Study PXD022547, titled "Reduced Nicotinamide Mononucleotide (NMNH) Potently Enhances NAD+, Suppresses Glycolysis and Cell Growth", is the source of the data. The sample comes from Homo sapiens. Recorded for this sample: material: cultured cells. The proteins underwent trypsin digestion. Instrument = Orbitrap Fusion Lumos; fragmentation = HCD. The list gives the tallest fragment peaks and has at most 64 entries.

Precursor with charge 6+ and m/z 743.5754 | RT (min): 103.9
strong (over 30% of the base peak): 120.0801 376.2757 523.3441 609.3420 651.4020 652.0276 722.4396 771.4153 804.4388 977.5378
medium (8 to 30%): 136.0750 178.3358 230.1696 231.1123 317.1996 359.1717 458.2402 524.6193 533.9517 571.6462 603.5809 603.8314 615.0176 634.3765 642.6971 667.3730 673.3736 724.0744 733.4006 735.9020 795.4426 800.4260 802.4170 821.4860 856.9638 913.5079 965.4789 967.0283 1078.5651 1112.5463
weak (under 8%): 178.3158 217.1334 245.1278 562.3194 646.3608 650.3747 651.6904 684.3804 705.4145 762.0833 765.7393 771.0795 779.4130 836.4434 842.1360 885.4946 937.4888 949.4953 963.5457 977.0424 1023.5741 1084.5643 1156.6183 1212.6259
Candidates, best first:
* (+229.16)-MGVVEC(+57.02)AK(+229.16)HELLQPFNVLYEK(+229.16)EGEFVAQFK(+229.16) (99%)
Modified residues: a TMT 6/10/11-plex tag on the N-terminus, carbamidomethylation on C6, a TMT 6/10/11-plex tag on K8, a TMT 6/10/11-plex tag on K21 and a TMT 6/10/11-plex tag on K30
Chemical formula: C194[13C]16H327N43[15N]4O54S2
Precursor mass error: -1.3 ppm
Intensity explained: 78%
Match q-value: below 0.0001
From protein: Proliferation-associated protein 2G4 (PA2G4, Q9UQ80)
Residues: 291-320
Order taken from the database: M1-K8, E20-V26
Peaks accounted for: imm F (120.0801), imm Y (136.0750), internal-PF-CO (217.1334), tag ion (230.1696), internal-PF (245.1278), internal-PFN (359.1717), y1 (376.2757), internal-PFNV (458.2402), y2 (523.3441), b10 3+ (533.9517), b11 3+ (571.6462), b12 3+ (609.3420), y3-NH3 (634.3765), internal-YEK(+229.16) (650.3747), y3 (651.4020), b13 3+ (652.0276), b8 2+ (667.3730), internal-EK(+229.16)EG (673.3736), b14 3+ (684.3804), y4-NH3 (705.4145), y4 (722.4396), b15 3+ (733.4006), b9 2+ (735.9020), b16 3+ (771.4153), internal-YEK(+229.16)E (779.4130), b10 2+ (800.4260), b17 3+ (804.4388), b18 3+ (842.1360), b11 2+ (856.9638), y11 2+ (885.4946), b12 2+ (913.5079), y12 2+ (967.0283), b13 2+ (977.5378), y13 2+ (1023.5741), b16 2+ (1156.6183)